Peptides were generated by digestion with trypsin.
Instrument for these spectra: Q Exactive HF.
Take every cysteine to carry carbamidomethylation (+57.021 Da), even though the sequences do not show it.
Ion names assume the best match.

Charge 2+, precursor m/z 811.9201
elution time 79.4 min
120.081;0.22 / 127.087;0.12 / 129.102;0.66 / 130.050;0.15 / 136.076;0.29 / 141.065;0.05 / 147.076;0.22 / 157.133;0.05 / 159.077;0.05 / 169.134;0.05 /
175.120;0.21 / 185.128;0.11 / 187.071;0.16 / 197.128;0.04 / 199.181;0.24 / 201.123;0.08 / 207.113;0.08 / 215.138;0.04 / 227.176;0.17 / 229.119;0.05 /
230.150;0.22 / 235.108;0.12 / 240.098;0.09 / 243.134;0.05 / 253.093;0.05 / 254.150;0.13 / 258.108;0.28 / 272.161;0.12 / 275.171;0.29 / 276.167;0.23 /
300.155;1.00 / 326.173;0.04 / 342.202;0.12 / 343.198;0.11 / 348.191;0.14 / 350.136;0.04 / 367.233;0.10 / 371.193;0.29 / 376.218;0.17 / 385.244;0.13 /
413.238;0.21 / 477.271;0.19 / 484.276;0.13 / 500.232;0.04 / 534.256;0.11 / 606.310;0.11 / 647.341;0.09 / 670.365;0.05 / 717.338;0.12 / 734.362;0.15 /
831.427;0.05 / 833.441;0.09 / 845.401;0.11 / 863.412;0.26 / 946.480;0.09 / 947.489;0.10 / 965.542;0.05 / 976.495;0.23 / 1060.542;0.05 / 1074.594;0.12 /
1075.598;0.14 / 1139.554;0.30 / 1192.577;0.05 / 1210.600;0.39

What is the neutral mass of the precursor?
Computed: 1621.826 Da. Method: (m/z − 1.00728) × 2.

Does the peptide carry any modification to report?
No, there is none to report.

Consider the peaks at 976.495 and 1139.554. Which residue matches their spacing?
Gap: 163.059 | Match: tyrosine (Y) | Residue mass: 163.063

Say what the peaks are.
147.076 = y1; 275.171 = y2; 376.218 = y3; 477.271 = y4; 606.310 = y5; 734.362 = y6; 863.412 = y7; 976.495 = y8; 1139.554 = y9; 1210.600 = y10; 187.071 = b2; 300.155 = b3; 413.238 = b4; 484.276 = b5; 647.341 = b6; 130.050 = y1-NH3; 717.338 = y6-NH3; 845.401 = y7-H2O; 1192.577 = y10-H2O; 159.077 = a2; 272.161 = a3; 385.244 = a4; 157.133 = internal IA-CO; 185.128 = internal IA; 199.181 = internal LI-CO; 201.123 = internal DL-CO; 207.113 = internal AY-CO; 215.138 = internal LE-CO; 227.176 = internal LI; 229.119 = internal DL; 230.150 = internal TK; 235.108 = internal AY; 240.098 = internal EQ-H2O; 243.134 = internal LE; 258.108 = internal EQ; 342.202 = internal DLI; 348.191 = internal IAY; 371.193 = internal LEQ; 500.232 = internal LEQE; 534.256 = internal YLEQ; 136.076 = Imm-Y

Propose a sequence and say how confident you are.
{"ADLIAYLEQETTKQ": 0.99}